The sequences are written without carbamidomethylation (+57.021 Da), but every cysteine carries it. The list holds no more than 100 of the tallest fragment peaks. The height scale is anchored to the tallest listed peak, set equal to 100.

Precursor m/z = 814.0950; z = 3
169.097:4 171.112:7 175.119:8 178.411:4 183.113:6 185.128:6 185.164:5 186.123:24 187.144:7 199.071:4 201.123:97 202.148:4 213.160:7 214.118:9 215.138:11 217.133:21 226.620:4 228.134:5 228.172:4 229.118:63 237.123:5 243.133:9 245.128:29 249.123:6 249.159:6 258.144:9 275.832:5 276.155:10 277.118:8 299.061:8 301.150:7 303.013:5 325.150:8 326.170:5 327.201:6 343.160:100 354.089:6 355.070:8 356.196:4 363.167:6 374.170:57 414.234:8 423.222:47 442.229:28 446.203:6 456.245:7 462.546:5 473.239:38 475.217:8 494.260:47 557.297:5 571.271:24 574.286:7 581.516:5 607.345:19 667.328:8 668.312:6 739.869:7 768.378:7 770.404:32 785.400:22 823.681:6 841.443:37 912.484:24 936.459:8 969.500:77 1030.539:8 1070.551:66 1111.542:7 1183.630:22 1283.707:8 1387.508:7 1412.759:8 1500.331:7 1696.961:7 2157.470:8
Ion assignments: y2 +EK 276.16, y3 +F 423.22, y4 +A 494.26, y5 +L 607.35, y6 +Y 770.40, y7 +A 841.44, y8 +A 912.48, y9 +G 969.50, y10 +T 1070.55, y11 +L 1183.63, b2 +DL 229.12, b3 +N 343.16, b4 +V 442.23, b5 +E 571.27, b7 +LT 785.40, y2-H2O 258.14, b3-H2O 325.15, b6-NH3 667.33, b7-NH3 768.38, a2 201.12, a4 414.23, internal-LA 185.13, internal-VL-CO 185.16, internal-NV-CO 186.12, internal-LT-CO 187.14, internal-VL 213.16, internal-NV 214.12, internal-LT 215.14, internal-PF-CO 217.13, internal-LN 228.13, internal-EL 243.13, internal-PF 245.13, internal-FE-CO 249.12, internal-FE 277.12, internal-TGAA 301.15, internal-LNV 327.20, internal-GAAY 363.17, internal-PFE 374.17, internal-LNVE 456.25, internal-PFEV 473.24, internal-TPFE 475.22
Proposed peptide: DLNVELTPFEVLTGAAYLAFEK
Conf.: very strong, 99%
Other contenders: none
Mods: none
Molecular formula: C114H174N24O35
Calculated mass: 2439.2573 Da
Error: +2.4 ppm
Intensity explained: 83%
Bond coverage: 15 of 21
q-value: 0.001
Protein match: 2-amino-4-hydroxy-6-hydroxymethyldihydropteridine pyrophosphokinase (COPRO5265_1231, B5Y9U1)

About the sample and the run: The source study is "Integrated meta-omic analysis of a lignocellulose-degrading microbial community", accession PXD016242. The sample: organism: SEM1b microbial consortium (Ruminiclostridium thermocellum, Coprothermobacter proteolyticus, Methanothermobacter thermautotrophicus and others); material: cells from culture; medium: spruce cellulose medium; time: 18 h. Protein cleavage by trypsin. Spectra were recorded on Q Exactive using HCD fragmentation.